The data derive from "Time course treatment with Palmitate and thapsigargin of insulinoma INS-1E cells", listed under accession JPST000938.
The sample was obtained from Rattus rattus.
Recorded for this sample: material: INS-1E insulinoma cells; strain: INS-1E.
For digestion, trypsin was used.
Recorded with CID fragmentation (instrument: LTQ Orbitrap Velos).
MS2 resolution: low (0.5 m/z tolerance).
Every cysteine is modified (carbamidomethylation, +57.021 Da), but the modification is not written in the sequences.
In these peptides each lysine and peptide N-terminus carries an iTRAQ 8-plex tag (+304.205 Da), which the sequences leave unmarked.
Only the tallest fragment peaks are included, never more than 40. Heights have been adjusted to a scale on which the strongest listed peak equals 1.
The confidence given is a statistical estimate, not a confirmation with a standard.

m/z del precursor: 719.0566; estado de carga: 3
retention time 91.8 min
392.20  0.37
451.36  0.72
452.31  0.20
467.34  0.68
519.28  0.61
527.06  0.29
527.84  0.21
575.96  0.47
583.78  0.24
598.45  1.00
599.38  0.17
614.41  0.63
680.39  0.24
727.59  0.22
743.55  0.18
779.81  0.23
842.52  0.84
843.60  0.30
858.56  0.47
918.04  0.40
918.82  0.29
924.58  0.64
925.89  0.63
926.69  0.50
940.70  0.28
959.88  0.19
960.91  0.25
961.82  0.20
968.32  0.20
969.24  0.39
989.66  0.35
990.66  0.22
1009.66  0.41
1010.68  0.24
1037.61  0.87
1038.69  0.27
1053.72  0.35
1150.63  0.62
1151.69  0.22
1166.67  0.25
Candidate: M(ox)LDP(ox)FLLFDEFK
Confidence: 0.45
Other possibilities: something else (0.55)
Marked peaks:
451.36 → y1+
598.45 → y2+
727.59 → y3+
842.52 → y4+
989.66 → y5+
680.39 → b3+
940.70 → b5+
1053.72 → b6+
1166.67 → b7+
583.78 → b7++
779.81 → b10++
599.38 → y2+ M+1
843.60 → y4+ M+1
990.66 → y5+ M+1